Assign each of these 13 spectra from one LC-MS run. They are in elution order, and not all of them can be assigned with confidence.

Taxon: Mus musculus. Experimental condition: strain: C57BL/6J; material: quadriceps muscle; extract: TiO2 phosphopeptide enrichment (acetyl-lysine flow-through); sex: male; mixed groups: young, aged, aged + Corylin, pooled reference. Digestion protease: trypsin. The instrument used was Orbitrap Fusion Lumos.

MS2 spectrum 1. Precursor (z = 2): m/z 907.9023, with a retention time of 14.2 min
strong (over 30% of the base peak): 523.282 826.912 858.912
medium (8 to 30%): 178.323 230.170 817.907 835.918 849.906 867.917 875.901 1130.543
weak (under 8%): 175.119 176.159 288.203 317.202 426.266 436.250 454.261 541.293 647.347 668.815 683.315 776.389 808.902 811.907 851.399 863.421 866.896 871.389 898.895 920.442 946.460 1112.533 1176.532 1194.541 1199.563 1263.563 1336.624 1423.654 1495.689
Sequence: (tmt)-SHSPS(ph)M(ox)SQ(deam)SGSQLR
Estimated confidence: 75%
Alternatives: none close
Explained peaks:
mz,ion
175.119,y1
230.170,intact tag
288.203,y2
317.202,b1
426.266,a2
436.250,b2-H2O
454.261,b2
523.282,b3-H2O
541.293,b3
647.347,y6
776.389,y7
858.912,precursor-H3PO4++
863.421,y8
875.901,precursor-CH4SO++
898.895,precursor-H2O++
946.460,y9-CH4SO
1176.532,y11-H3PO4
1263.563,y12-H3PO4

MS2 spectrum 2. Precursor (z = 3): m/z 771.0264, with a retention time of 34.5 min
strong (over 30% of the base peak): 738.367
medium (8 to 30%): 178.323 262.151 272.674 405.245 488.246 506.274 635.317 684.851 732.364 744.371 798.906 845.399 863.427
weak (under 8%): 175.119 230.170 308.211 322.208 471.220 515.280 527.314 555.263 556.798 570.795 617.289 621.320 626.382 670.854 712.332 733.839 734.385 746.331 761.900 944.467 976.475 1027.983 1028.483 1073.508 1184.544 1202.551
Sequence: (tmt)-ASRVPS(ph)SDEEVVEEPQSR at M+1
Estimated confidence: 55%
Alternatives: none close
Explained peaks:
mz,ion
175.119,y1
230.170,intact tag
262.151,y2
272.674,b3++
322.208,b4++
405.245,b6-H3PO4++
506.274,b8-H3PO4++
527.314,b3-NH3
555.263,b8++
570.795,b9-H3PO4++
626.382,b4-NH3
635.317,b10-H3PO4++
684.851,b11-H3PO4++
733.839,b11++
734.385,b12-H3PO4++
798.906,b13-H3PO4++
863.427,b14-H3PO4++
976.475,b7-H2O
1184.544,y10-NH3

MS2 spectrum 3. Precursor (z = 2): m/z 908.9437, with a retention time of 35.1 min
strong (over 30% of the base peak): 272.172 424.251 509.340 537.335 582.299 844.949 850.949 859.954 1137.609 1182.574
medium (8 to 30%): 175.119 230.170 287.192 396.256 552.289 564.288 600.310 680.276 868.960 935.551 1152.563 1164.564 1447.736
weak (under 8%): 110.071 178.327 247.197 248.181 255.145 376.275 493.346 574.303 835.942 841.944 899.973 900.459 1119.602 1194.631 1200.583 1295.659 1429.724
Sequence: (tmt)-GHLPSTLSDGPSS(ph)PR
Estimated confidence: 95%
Alternatives: (tmt)-GHLPSTLSDGPS(ph)SPR - 5%
The fragments leave the site open.
Chemical formula: C71[13C]4H123N21[15N]O28P
Bond coverage: 8 of 14
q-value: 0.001
Protein: Cdc42-interacting protein 4 (Trip10, Q8CJ53)
Order taken from the database: P4-L7, S8-D9, P11-S13
Explained peaks, taking the likeliest candidate:
mz,ion
110.071,immonium H
175.119,y1
230.170,intact tag
255.145,y2-NH3
272.172,y2
287.192,b1
396.256,a2
424.251,b2
509.340,a3
537.335,b3
582.299,y6-H3PO4
680.276,y6
859.954,precursor-H3PO4++
935.551,b7
1119.602,b9-H2O
1137.609,b9
1182.574,y12-H3PO4
1194.631,b10
1295.659,y13-H3PO4
1447.736,b13-H3PO4

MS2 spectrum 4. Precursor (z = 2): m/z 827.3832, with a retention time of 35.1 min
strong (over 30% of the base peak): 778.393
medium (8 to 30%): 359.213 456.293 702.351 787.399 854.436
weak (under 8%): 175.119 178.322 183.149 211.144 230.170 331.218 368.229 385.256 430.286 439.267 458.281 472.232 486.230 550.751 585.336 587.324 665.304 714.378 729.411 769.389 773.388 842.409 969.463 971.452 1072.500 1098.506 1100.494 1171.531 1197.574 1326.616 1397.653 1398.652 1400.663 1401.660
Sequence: (tmt)-EVEDAS(ph)EEAPLR
Estimated confidence: 99%
Alternatives: none close
Chemical formula: C63[13C]4H110N16[15N]O29P
Bond coverage: 10 of 11
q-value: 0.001
Protein: Sarcalumenin (Srl, Q7TQ48)
Order taken from the database: P10-L11
Explained peaks:
mz,ion
175.119,y1
183.149,int PL-CO
211.144,int PL
230.170,intact tag
331.218,a1
359.213,b1
368.229,y3-NH3
385.256,y3
430.286,a2
439.267,y4-NH3
456.293,y4
458.281,b2
585.336,y5
587.324,b3
702.351,b4
714.378,y6
773.388,b5
778.393,precursor-H3PO4++
842.409,b6-H3PO4
854.436,y8-H3PO4
969.463,y9-H3PO4
971.452,b7-H3PO4
1098.506,y10-H3PO4
1100.494,b8-H3PO4
1171.531,b9-H3PO4
1197.574,y11-H3PO4

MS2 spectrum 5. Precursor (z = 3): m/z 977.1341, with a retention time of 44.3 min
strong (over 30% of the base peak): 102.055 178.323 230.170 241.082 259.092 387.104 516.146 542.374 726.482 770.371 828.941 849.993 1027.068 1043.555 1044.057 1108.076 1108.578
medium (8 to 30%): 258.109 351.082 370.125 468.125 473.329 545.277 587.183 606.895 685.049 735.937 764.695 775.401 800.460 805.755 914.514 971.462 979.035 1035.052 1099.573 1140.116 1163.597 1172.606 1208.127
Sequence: (tmt)-AEDQGQYTC(mmts)K(tmt)HEDLETSAELR at M+2
Estimated confidence: 50%
Alternatives: (tmt)-AEDQGQ(deam)YTC(mmts)K(tmt)HEDLETSAELR at M+1 - 5%
The extra dalton could be deamidation or an isotope peak.
Explained peaks, taking the likeliest candidate:
mz,ion
102.055,immonium E
230.170,intact tag
545.277,b3
828.941,y12++

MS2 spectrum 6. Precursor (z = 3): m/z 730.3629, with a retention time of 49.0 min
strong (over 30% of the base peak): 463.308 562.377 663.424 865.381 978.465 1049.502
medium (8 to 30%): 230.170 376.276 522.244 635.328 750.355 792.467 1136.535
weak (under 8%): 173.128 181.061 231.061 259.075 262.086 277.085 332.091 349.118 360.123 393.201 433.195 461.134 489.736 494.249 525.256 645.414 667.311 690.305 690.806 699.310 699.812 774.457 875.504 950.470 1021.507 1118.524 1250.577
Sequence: (tmt)-M(diox)EIDDLASNM(ox)ETVSK(tmt)
Estimated confidence: 90%
Alternatives: none close
Chemical formula: C84[13C]8H155N19[15N]2O35S2
Bond coverage: 14 of 14
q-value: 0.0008
Protein: Myosin-4 (Myh4, Q5SX39)
Order taken from the database: none
Explained peaks:
mz,ion
230.170,intact tag
231.061,int DD
259.075,int M(ox)E-H2O
262.086,int NM(ox)
277.085,int M(ox)E
349.118,int SNM(ox)
376.276,y1
393.201,b1
463.308,y2
494.249,a2
522.244,b2
562.377,y3
635.328,b3
645.414,y4-H2O
663.424,y4
750.355,b4
774.457,y5-H2O
792.467,y5
865.381,b5
875.504,y6-CH4SO
950.470,a6
978.465,b6
1021.507,a7
1049.502,b7
1118.524,b8-H2O
1136.535,b8
1250.577,b9

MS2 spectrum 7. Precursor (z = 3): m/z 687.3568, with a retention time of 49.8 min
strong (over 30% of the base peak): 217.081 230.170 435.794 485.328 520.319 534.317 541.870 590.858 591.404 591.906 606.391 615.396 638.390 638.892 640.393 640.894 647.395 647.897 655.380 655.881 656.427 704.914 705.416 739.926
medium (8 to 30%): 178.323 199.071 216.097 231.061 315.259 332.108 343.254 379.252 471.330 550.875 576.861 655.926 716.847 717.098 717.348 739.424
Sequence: (tmt)-K(tmt)TS(ph)LVIVESTDDQS
Estimated confidence: 75%
Alternatives: (tmt)-K(tmt)T(ph)SLVIVESTDDQS - 15%
The fragments leave the site open.
Protein: Ankyrin-2 (Ank2, Q8C8R3)
Explained peaks, taking the likeliest candidate:
mz,ion
216.097,y2-H2O
217.081,y2-NH3
230.170,intact tag
332.108,y3-NH3
379.252,b3-H3PO4++
435.794,b4-H3PO4++
485.328,b5-H3PO4++
534.317,b5++
541.870,b6-H3PO4++
590.858,b6++
591.404,b7-H3PO4++
591.906,b7-H3PO4++ iso1
640.393,b7++
640.894,b7++ iso1
655.926,b8-H3PO4++
656.427,b8-H3PO4++ iso1
704.914,b8++
705.416,b8++ iso1
739.424,b9-H2O++
739.926,b9-NH3++

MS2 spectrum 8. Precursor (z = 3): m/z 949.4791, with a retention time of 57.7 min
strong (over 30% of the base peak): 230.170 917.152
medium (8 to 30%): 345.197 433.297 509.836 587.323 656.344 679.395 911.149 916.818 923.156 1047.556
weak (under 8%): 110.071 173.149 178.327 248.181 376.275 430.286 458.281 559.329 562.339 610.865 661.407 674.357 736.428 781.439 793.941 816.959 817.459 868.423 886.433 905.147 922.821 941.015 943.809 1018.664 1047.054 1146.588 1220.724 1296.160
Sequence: (tmt)-DLQ(deam)S(ph)PDFTAGFHSDK(tmt)VEGK(tmt)
Estimated confidence: 90%
Alternatives: none close
Chemical formula: C115[13C]12H196N26[15N]3O42P
Bond coverage: 14 of 18
Protein: Inhibitor of Bruton tyrosine kinase (Ibtk, Q6ZPR6)
Order taken from the database: P5-D6, F7-T8, G10-F11, S13-D14
Explained peaks:
mz,ion
110.071,immonium H
230.170,intact tag
345.197,b1
376.275,y1
430.286,a2
433.297,y2
458.281,b2
509.836,y5++
559.329,a3
562.339,y3
587.323,b3
610.865,y7++
656.344,b4-H3PO4
661.407,y4
679.395,y8++
781.439,y10++
816.959,y11++
817.459,y11++ iso1
868.423,b6-H3PO4
916.818,precursor-H3PO4+++
941.015,y13++
943.809,precursor-NH3+++
1018.664,y5
1047.054,y15++
1047.556,y15++ iso1
1220.724,y7

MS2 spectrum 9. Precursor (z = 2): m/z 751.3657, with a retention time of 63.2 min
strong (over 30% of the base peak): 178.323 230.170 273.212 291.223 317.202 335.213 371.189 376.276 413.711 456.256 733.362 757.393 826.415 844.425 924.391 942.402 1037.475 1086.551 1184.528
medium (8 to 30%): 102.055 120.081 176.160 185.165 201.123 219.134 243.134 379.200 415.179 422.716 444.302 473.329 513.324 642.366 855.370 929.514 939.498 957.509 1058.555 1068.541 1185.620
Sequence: (tmt)-TIS(ph)EDSIEVLS
Estimated confidence: 99%
Alternatives: none close
Chemical formula: C58[13C]4H106N12[15N]O27P
Bond coverage: 5 of 10
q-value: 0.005
Protein: Guanine nucleotide exchange protein SMCR8 (Smcr8, Q3UMB5)
Order taken from the database: T1-I2, S3-D5, I7-E8, L10-S11
Explained peaks:
mz,ion
102.055,immonium E
201.123,y2-H2O
219.134,y2
230.170,intact tag
243.134,int IE
444.302,b2
513.324,b3-H3PO4
642.366,b4-H3PO4
757.393,b5-H3PO4
844.425,b6-H3PO4
855.370,b5
924.391,b6-H2O
942.402,b6
957.509,b7-H3PO4
1037.475,b7-H2O
1086.551,b8-H3PO4
1184.528,b8
1185.620,b9-H3PO4

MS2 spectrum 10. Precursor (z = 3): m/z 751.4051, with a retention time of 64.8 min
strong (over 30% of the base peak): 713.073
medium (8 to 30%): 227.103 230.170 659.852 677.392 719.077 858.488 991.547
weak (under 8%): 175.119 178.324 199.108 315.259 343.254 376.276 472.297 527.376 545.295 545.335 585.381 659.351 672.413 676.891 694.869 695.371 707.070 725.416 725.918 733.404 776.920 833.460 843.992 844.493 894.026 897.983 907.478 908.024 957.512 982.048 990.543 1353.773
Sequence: (tmt)-TILGTS(ph)K(tmt)EPSLGEQPR at M+1
Estimated confidence: 20%
Alternatives: (tmt)-TILGT(ph)SK(tmt)EPSLGEQPR at M+1 - 15%; (tmt)-TILGTSK(tmt)EPS(ph)LGEQPR at M+1 - 10%; (tmt)-T(ph)ILGTSK(tmt)EPSLGEQPR at M+1 - 5%
The fragments leave the site open.
Explained peaks, taking the likeliest candidate:
mz,ion
175.119,y1
230.170,intact tag
733.404,b9++
776.920,b10++
833.460,b11++

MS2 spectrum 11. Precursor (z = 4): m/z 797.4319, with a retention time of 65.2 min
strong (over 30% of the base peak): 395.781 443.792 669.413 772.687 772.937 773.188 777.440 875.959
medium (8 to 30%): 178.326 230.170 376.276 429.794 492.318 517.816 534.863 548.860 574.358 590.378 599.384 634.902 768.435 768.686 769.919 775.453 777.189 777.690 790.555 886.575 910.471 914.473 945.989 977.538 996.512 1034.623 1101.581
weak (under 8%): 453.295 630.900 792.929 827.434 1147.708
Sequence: (tmt)-LK(tmt)GEPLTAS(ph)PDC(mmts)EIIEDGK(tmt)K(tmt) at M+1
Estimated confidence: 99%
Alternatives: none close
Chemical formula: C125[13C]16H238N27[15N]4O44PS2
Bond coverage: 14 of 19
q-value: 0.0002
Protein: Titin (Ttn, A2ASS6)
Order taken from the database: L1-E4, C12-E13, G18-K19
Explained peaks:
mz,ion
230.170,intact tag
376.276,y1
395.781,y3++
443.792,b4++
453.295,y4++
492.318,b5++
517.816,y5++
548.860,b6++
574.358,y6++
590.378,b7-H2O++
599.384,b7++
630.900,y7++
634.902,b8++
669.413,b9-H3PO4++
769.919,y9++
772.687,precursor-H3PO4++++
772.937,precursor-H3PO4++++ iso1
773.188,precursor-H3PO4++++ iso2
775.453,b11-H3PO4++
790.555,y3
792.929,precursor-NH3++++
827.434,y10++
875.959,y11++
886.575,b4
910.471,y12-H3PO4++
914.473,b13-H3PO4++
945.989,y13-H3PO4++
996.512,y14-H3PO4++
1034.623,y5
1101.581,y16-H3PO4++
1147.708,y6

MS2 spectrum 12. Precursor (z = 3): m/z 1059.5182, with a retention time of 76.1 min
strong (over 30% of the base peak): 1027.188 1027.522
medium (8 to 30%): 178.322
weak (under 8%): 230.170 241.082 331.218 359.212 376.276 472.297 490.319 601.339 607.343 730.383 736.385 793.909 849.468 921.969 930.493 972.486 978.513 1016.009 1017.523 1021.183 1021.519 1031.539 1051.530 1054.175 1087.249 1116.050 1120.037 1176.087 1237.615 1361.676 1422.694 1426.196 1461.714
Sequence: (tmt)-ELEEISERLEEAGGATS(ph)AQVEM(ox)NK(tmt) at M+2
Estimated confidence: 75%
Alternatives: (tmt)-ELEEISERLEEAGGAT(ph)SAQVEM(ox)NK(tmt) at M+2 - 10%
The fragments leave the site open.
Protein: Myosin-8 (Myh8, P13542)
Explained peaks, taking the likeliest candidate:
mz,ion
230.170,intact tag
331.218,a1
359.212,b1
376.276,y1
472.297,b2
490.319,y2
601.339,b3
730.383,b4
793.909,b11++
921.969,b15++
930.493,b6
972.486,b16++

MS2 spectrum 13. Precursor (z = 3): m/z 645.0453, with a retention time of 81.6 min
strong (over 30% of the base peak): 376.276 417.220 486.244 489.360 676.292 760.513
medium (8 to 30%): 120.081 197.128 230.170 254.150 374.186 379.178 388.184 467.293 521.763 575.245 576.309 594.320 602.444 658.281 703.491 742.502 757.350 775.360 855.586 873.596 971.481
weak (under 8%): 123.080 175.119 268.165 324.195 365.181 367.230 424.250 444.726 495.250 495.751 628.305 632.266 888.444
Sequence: (tmt)-HGC(triox)TVLTALGTILK(tmt)
Estimated confidence: 90%
Alternatives: none close
Chemical formula: C79[13C]8H151N19[15N]2O25S
Bond coverage: 13 of 13
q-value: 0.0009
Protein: Myoglobin (Mb, P04247)
Order taken from the database: none
Explained peaks:
mz,ion
230.170,intact tag
367.230,b1
376.276,y1
379.178,b5-H2O++
388.184,b5++
424.250,b2
444.726,b6++
486.244,b7-H2O++
489.360,y2
495.250,b7++
495.751,b7++ iso1
521.763,b8-H2O++
575.245,b3
602.444,y3
658.281,b4-H2O
676.292,b4
703.491,y4
742.502,y5-H2O
757.350,b5-H2O
760.513,y5
775.360,b5
855.586,y6-H2O
873.596,y6
888.444,b6
971.481,b7-H2O